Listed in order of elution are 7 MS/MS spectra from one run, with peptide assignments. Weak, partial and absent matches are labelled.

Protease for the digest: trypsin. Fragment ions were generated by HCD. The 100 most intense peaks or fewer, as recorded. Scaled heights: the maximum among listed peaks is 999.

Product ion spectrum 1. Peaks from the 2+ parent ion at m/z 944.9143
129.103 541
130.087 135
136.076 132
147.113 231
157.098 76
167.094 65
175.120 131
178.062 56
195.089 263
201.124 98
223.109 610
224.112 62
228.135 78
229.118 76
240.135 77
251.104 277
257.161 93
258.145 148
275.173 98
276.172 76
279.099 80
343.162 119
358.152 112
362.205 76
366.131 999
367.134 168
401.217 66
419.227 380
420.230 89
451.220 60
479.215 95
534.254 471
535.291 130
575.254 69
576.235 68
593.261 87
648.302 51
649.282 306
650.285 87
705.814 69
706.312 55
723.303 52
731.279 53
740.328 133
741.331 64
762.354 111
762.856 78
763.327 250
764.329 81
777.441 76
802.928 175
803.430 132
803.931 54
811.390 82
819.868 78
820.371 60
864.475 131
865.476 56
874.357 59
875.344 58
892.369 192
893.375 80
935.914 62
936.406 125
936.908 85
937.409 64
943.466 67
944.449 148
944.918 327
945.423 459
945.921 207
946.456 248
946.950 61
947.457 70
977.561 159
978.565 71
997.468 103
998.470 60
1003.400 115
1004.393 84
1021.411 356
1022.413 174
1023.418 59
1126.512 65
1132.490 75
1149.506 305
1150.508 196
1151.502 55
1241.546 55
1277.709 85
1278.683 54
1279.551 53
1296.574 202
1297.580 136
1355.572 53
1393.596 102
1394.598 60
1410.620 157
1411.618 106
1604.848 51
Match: SYDLNFKEENN[Deamidated]DGSQK (prob. 0.95)
PTMs: deamidation on N11; Chemical formula: C79H117N21O33; Calculated mass: 1887.8123 Da; Observed mass: 1887.814 Da; Stretches of unproven order: S1-Y2
Identified fragments: 147.113: y1, 275.173: y2, 362.205: y3, 419.227: y4, 534.254: y5, 649.282: y6, 763.327: y7, 892.369: y8, 1021.411: y9, 1149.506: y10, 575.254: y10^2, 1296.574: y11, 1410.620: y12, 705.814: y12^2, 762.354: y13^2, 819.868: y14^2, 251.104: b2, 366.131: b3, 479.215: b4, 593.261: b5, 740.328: b6, 997.468: b8, 1126.512: b9, 1355.572: b11, 129.103: y1-H2O, 130.087: y1-NH3, 257.161: y2-H2O, 258.145: y2-NH3, 401.217: y4-H2O, 874.357: y8-H2O, 875.344: y8-NH3, 1003.400: y9-H2O, 1132.490: y10-NH3, 1279.551: y11-NH3, 1393.596: y12-NH3, 576.235: b5-NH3, 723.303: b6-NH3, 223.109: a2, 451.220: a4, 935.914: prec-H2O^2, 936.406: prec-NH3^2, 944.918: prec^2, 201.124: int(DL-CO), 228.135: int(LN), 229.118: int(DL), 276.172: int(FK), 279.099: int(YD), 343.162: int(DLN), 136.076: imm(Y), 224.112: a2+i, 367.134: b3+i, 420.230: y4+i, 650.285: y6+i, 706.312: y12^2+i, 741.331: b6+i, 762.856: y13^2+i, 764.329: y7+i, 820.371: y14^2+i, 893.375: y8+i, 936.908: prec-NH3^2+i, 937.409: prec-NH3^2+2i, 945.423: prec^2+i, 945.921: prec^2+2i, 998.470: b8+i, 1022.413: y9+i, 1023.418: y9+2i, 1150.508: y10+i, 1151.502: y10+2i, 1297.580: y11+i, 1394.598: y12-NH3+i, 1411.618: y12+i

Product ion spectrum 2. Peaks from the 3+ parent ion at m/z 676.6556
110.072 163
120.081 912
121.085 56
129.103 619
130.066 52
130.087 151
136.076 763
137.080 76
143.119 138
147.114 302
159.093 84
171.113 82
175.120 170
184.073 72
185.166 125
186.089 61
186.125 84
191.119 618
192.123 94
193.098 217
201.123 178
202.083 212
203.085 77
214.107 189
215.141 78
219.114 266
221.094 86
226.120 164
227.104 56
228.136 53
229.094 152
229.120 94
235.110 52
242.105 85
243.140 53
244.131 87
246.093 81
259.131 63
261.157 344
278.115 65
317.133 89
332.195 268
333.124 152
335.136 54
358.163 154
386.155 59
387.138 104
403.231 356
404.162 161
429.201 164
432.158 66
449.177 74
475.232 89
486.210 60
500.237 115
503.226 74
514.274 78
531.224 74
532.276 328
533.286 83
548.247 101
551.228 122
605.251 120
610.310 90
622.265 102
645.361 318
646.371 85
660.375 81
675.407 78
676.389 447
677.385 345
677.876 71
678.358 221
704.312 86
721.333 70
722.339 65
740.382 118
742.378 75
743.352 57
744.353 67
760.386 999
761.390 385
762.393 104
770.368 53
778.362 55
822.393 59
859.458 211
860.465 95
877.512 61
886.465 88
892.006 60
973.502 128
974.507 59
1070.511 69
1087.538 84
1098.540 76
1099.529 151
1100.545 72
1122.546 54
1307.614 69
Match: no peptide assigned
Observed mass: 2026.945 Da

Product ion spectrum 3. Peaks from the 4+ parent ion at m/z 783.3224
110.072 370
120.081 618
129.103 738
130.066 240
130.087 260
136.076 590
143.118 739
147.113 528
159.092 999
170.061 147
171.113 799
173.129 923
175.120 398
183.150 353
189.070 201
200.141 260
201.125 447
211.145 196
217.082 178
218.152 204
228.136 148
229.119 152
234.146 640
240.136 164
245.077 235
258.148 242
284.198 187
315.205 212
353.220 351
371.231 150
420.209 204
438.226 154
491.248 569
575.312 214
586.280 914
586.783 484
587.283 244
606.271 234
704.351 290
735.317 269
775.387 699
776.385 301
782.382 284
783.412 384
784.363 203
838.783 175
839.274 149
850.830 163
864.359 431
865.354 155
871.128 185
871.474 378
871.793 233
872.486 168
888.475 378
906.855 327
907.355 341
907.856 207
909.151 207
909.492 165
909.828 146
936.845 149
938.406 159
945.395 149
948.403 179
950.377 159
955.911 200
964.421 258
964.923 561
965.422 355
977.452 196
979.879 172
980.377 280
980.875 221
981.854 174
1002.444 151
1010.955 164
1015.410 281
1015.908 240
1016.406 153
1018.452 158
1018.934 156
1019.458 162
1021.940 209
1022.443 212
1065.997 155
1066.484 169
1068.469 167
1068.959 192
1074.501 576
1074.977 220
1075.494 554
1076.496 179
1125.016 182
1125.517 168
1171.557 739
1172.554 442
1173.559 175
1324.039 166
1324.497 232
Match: LGLSIDEDEEAAEADTDM[Oxidation]PPLEEDAGESK plus a calcium ion in place of two protons (+37.947 Da), site not determined (prob. 0.90)
Observed mass: 3129.260 Da
Identified fragments: 147.113: y1, 234.146: y2, 420.209: y4, 491.248: y5, 606.271: y6, 735.317: y7, 864.359: y8, 977.452: y9, 1074.501: y10, 1171.557: y11, 586.280: y11^2, 979.879: y18^2, 1015.410: y19^2, 171.113: b2, 284.198: b3, 371.231: b4, 129.103: y1-H2O, 130.087: y1-NH3, 353.220: b4-H2O, 143.118: a2, 240.136: int(GLS-H2O), 258.148: int(GLS), 586.783: y11^2+i, 587.283: y11^2+2i, 980.377: y18^2+i, 980.875: y18^2+2i, 1015.908: y19^2+i, 1016.406: y19^2+2i, 1172.554: y11+i, 1173.559: y11+2i

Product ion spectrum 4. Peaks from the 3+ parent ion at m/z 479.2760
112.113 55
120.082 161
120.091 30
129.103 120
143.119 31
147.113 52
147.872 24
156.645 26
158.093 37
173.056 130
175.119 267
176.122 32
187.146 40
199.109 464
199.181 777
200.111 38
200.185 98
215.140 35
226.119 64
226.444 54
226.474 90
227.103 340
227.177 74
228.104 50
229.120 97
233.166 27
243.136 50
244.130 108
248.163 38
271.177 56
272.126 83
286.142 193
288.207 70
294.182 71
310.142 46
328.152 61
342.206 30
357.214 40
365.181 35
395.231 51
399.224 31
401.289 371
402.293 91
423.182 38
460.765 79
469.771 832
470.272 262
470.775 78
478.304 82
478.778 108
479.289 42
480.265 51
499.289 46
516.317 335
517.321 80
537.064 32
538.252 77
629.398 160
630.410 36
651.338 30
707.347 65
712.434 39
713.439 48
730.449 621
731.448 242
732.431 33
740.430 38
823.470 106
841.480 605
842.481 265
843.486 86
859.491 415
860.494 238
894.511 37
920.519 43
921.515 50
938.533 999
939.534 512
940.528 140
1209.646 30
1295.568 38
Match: LIDGVPE[Dehydrated]TLDLLR (prob. 0.85); or something else (prob. 0.15)
PTMs: dehydration on E7; Chemical formula: C65H110N16O20; Calculated mass: 1434.8082 Da; Observed mass: 1434.806 Da; Stretches of unproven order: none
Identified fragments: 175.119: y1, 288.207: y2, 401.289: y3, 516.317: y4, 629.398: y5, 730.449: y6, 841.480: y7, 938.533: y8, 469.771: y8^2, 1209.646: y11, 227.177: b2, 342.206: b3, 399.224: b4, 920.519: b9, 158.093: y1-NH3, 271.177: y2-NH3, 499.289: y4-NH3, 712.434: y6-H2O, 357.214: y6-NH3^2, 823.470: y7-H2O, 921.515: y8-NH3, 460.765: y8-H2O^2, 199.181: a2, 173.056: int(DG), 187.146: int(TL-CO), 215.140: int(TL), 229.120: int(ID), 272.126: int(DGV), 286.142: int(IDG), 310.142: int(PE[Dehydrated]T), 365.181: int(GVPE[Dehydrated]), 538.252: int(PE[Dehydrated]TLD), 651.338: int(PE[Dehydrated]TLDL), 176.122: y1+i, 200.185: a2+i, 402.293: y3+i, 470.272: y8^2+i, 470.775: y8^2+2i, 517.321: y4+i, 731.448: y6+i, 842.481: y7+i, 843.486: y7+2i, 939.534: y8+i

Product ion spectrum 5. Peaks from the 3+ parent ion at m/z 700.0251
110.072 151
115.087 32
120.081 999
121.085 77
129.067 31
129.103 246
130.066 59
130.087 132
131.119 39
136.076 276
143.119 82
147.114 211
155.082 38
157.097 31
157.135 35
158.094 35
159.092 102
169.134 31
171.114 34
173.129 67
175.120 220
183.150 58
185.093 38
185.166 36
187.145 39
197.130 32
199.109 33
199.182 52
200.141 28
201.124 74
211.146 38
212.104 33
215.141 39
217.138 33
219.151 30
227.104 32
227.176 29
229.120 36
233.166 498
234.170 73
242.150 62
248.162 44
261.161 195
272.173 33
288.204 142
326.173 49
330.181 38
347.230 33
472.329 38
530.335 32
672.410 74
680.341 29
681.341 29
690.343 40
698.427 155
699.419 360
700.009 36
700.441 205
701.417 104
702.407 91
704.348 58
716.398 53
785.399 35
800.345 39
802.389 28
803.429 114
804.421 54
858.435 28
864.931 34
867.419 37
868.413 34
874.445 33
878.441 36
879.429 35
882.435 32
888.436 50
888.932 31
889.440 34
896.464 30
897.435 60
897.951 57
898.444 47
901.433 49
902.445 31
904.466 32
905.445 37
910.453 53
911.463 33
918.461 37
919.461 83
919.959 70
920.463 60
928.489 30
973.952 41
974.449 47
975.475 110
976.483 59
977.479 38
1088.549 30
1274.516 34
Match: FLSLTEPSLLGDSGELEIR + a sodium ion in place of a proton (+21.982 Da) (site open) (prob. 0.90)
Observed mass: 2097.053 Da
Identified fragments: 175.120: y1, 288.204: y2, 530.335: y4, 716.398: y6, 803.429: y7, 918.461: y8, 975.475: y9, 1088.549: y10, 919.461: y17^2, 261.161: b2, 897.435: b8, 158.094: y1-NH3, 901.433: y8-NH3, 910.453: y17-H2O^2, 330.181: b3-H2O, 879.429: b8-H2O, 233.166: a2, 143.119: int(LG-CO), 157.097: int(PS-CO), 171.114: int(LG), 173.129: int(LS-CO), 185.093: int(PS), 187.145: int(LT-CO), 197.130: int(LT-H2O), 199.182: int(LL-CO), 201.124: int(LS), 215.141: int(LT), 227.176: int(LL), 120.081: imm(F), 121.085: imm(F)+i, 234.170: a2+i, 898.444: b8+i, 919.959: y17^2+i, 920.463: y17^2+2i, 976.483: y9+i, 977.479: y9+2i

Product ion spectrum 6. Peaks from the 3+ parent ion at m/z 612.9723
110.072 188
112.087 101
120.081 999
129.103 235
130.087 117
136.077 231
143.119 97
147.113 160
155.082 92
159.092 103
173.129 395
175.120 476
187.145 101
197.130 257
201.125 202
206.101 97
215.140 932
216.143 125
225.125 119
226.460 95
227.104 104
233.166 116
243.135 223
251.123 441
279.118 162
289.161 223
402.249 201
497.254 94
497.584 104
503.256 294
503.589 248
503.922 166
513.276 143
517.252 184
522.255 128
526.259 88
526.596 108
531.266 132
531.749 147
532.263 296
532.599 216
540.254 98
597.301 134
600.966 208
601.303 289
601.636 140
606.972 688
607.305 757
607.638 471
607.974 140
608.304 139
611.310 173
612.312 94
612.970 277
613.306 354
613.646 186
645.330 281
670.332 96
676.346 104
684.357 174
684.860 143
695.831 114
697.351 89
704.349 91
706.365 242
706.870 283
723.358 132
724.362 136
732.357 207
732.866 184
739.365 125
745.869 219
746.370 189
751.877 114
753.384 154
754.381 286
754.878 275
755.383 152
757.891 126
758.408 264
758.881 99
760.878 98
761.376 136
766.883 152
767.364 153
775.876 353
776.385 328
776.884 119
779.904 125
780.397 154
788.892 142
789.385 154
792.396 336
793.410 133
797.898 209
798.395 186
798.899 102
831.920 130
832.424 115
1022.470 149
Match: ELSPATLLSELNEIGGR, carrying a calcium ion in place of two protons (+37.947 Da) at an undetermined site (prob. 0.90)
Observed mass: 1835.895 Da
Identified fragments: 175.120: y1, 289.161: y3, 402.249: y4, 645.330: y6, 758.408: y7, 670.332: y12^2, 754.381: y14^2, 503.256: y14^3, 797.898: y15^2, 532.263: y15^3, 243.135: b2, 513.276: y5-H2O, 697.351: y13-NH3^2, 745.869: y14-NH3^2, 788.892: y15-H2O^2, 789.385: y15-NH3^2, 225.125: b2-H2O, 215.140: a2, 606.972: prec-H2O^3, 112.087: imm(R-NH3), 216.143: a2+i, 503.589: y14^3+i, 503.922: y14^3+2i, 532.599: y15^3+i, 607.305: prec-H2O^3+i, 607.638: prec-H2O^3+2i, 607.974: prec-H2O^3+3i, 746.370: y14-NH3^2+i, 754.878: y14^2+i, 755.383: y14^2+2i, 798.395: y15^2+i, 798.899: y15^2+2i

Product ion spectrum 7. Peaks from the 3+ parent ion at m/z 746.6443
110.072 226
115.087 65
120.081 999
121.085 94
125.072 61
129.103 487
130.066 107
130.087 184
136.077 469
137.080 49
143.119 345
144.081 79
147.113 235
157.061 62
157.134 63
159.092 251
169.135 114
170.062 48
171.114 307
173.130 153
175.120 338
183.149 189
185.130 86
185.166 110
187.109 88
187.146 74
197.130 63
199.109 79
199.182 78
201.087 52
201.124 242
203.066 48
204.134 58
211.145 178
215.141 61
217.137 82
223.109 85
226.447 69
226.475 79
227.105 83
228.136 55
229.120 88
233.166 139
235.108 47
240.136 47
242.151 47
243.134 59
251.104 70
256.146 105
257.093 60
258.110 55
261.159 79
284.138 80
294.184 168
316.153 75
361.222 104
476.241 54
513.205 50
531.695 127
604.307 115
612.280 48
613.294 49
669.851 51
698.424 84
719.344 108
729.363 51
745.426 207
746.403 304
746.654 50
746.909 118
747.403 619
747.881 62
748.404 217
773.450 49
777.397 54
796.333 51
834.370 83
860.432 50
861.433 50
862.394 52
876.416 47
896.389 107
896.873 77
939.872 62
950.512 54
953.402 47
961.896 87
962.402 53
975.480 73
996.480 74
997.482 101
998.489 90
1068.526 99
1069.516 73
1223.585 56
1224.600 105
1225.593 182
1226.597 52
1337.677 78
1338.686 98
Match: SDIMSIFDDLTQDDQDSVR, carrying a potassium ion in place of a proton (+37.956 Da) at an undetermined site (prob. 0.75); or something else (prob. 0.25)
Observed mass: 2236.911 Da
Identified fragments: 175.120: y1, 361.222: y3, 476.241: y4, 604.307: y5, 719.344: y6, 834.370: y7, 796.333: y13^2, 896.389: y15^2, 961.896: y16^2, 203.066: b2, 316.153: b3, 953.402: y16-NH3^2, 746.654: prec^3, 120.081: imm(F), 121.085: imm(F)+i, 962.402: y16^2+i